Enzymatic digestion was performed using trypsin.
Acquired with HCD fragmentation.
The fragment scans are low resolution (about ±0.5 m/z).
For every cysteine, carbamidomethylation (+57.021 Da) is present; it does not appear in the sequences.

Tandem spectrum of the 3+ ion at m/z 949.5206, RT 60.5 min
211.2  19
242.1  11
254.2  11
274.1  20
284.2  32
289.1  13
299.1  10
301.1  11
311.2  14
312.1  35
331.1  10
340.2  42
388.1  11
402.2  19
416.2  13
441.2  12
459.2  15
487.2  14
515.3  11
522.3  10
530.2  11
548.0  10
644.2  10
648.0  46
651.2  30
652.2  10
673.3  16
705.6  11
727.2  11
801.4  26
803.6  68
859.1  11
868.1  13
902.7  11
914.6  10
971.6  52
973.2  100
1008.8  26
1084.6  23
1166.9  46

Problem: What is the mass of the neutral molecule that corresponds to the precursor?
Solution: 2845.540 Da, from (m/z − 1.00728) × 3.

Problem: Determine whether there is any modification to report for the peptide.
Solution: No, none to report.

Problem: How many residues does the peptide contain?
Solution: Its length is 28 residues.

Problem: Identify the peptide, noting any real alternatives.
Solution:
- GILCAGGSDAPIEPVDPLLGIQSAVLRK | very strong

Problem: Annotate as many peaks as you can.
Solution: 416.2 is y3, 515.3 is y4, 673.3 is y6, 801.4 is y7, 914.6 is y8, 971.6 is y9, 1084.6 is y10, 648.0 is y12 2+, 803.6 is y15 2+, 868.1 is y16 2+, 973.2 is y18 2+, 1008.8 is y19 2+, 284.2 is b3, 859.1 is y16-H2O 2+, 487.2 is a5, 1166.9 is y23 2+ or b24 2+

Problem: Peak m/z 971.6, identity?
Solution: The ion at m/z 971.6 is y9, corresponding to the last 9 residues (GIQSAVLRK), charge 1+.

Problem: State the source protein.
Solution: Putative amidohydrolase YtcJ (ytcJ, O34355), residues 418 to 445.

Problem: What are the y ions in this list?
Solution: y3, y4, y6, y7, y8, y9, y10, y12, y15, y16, y18 and y19.

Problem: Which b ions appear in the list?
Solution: b3.